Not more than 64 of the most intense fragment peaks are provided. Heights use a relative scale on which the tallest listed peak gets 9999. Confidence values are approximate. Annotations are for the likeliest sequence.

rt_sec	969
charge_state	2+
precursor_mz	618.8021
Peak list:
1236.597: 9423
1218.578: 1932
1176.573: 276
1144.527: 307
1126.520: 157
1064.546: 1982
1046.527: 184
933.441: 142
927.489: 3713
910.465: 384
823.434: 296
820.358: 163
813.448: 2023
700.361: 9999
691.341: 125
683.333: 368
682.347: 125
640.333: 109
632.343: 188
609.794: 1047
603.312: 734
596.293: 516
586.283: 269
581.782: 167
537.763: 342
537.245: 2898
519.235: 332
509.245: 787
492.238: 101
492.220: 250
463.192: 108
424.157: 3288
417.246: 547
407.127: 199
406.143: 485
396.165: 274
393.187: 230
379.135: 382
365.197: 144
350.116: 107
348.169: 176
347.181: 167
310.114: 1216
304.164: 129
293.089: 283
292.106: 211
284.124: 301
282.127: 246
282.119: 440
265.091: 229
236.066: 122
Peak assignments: 304.16: y2 | 417.25: y3 | 603.31: y5 | 700.36: y6 | 813.45: y7 | 927.49: y8 | 1064.55: y9 | 310.11: b2 | 424.16: b3 | 537.25: b4 | 820.36: b7 | 933.44: b8 | 586.28: y5-NH3 | 682.35: y6-H2O | 683.33: y6-NH3 | 910.47: y8-NH3 | 292.11: b2-H2O | 406.14: b3-H2O | 407.13: b3-NH3 | 519.24: b4-H2O | 282.12: a2 | 396.17: a3 | 509.25: a4 | 609.79: prec-H2O²⁺ | 1236.60: prec | 284.12: internal-PGE
Matches:
- (+57.02)-DHNIPGELER - 0.45
- D(+57.02)HNIPGELER - 0.30
- DH(+57.02)NIPGELER - 0.10
Too few site-determining ions to place the modification firmly.

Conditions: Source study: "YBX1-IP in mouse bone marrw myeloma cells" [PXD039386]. This one is from Mus musculus. Recorded for this sample: material: bone marrow myeloma cells; treatment: immunoprecipitation with anti-YBX1 antibody; extract: YBX1 immunoprecipitate, in-gel trypsin digest. Digestion: trypsin. Data were collected with CID fragmentation on Q Exactive HF.